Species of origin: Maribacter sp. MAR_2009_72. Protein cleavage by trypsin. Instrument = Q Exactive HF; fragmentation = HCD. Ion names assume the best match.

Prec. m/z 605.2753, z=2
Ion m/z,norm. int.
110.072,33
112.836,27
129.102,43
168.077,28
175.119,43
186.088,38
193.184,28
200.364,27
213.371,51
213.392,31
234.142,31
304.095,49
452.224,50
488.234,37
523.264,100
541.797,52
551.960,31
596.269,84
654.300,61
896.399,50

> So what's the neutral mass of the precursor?
That works out to 1208.536 Da: (m/z − 1.00728) × 2.

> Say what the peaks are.
175.119 (y1 +R); 452.224 (y3 +YN); 523.264 (y4 +A); 654.300 (y5 +M); 896.399 (y7 +NQ); 186.088 (b2 +QG); 168.077 (b2-H2O); 596.269 (prec-H2O^2)

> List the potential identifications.
QGQNQMAYNR
Assignment confidence: firm, 99%

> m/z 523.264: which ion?
m/z 523.264 is assigned as y4, that is, the last 4 residues (AYNR), charge 1+.

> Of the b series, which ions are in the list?
b2.

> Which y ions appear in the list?
y1, y3, y4, y5 and y7.